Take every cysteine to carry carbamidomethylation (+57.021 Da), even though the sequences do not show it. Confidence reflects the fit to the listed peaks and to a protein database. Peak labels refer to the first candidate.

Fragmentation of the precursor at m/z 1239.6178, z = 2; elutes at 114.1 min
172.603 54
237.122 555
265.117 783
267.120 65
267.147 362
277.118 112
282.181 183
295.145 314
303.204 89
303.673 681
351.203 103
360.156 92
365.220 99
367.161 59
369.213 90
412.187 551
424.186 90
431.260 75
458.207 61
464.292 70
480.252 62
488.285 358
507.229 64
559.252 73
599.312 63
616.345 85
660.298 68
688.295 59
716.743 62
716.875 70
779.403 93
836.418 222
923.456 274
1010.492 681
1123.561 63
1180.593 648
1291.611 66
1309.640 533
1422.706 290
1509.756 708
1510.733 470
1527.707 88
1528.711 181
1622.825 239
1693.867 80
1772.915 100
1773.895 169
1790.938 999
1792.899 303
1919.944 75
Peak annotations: 237.122 is a2, 265.117 is b2, 267.147 is internal FF-CO, 277.118 is internal FE, 282.181 is internal PAL, 295.145 is internal FF, 303.204 is y3, 369.213 is internal PALS, 412.187 is b3, 424.186 is internal FFE, 431.260 is y4, 458.207 is internal YFF, 488.285 is y5, 559.252 is b4, 599.312 is y6-NH3, 616.345 is y6, 660.298 is a5, 688.295 is b5, 779.403 is y7, 836.418 is y8, 923.456 is y9, 1010.492 is y10, 1123.561 is y11, 1180.593 is y12, 1291.611 is y13-H2O, 1309.640 is y13, 1422.706 is y14, 1509.756 is y15, 1622.825 is y16, 1693.867 is y17, 1772.915 is y18-H2O, 1773.895 is y18-NH3, 1790.938 is y18, 1919.944 is y19
Likeliest peptide: TYFFEPALSIEGLSSGYQGQGVK - secure
Mods: none | Error: +3.9 ppm | Share of listed intensity explained: 78% | Backbone bonds with an ion: 19 of 22 | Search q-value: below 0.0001 | Order not fixed by the main ion series: T1-Y2, G21-K23

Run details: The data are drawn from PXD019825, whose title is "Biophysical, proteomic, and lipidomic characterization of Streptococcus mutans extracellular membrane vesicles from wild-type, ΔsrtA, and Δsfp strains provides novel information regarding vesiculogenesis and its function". In terms of species, the sample is from Streptococcus mutans serotype C. Sample conditions: material: cytoplasmic membrane; medium: Terleckyj defined medium; genotype: wild type. Proteolysis: trypsin. Data acquired on Q Exactive HF.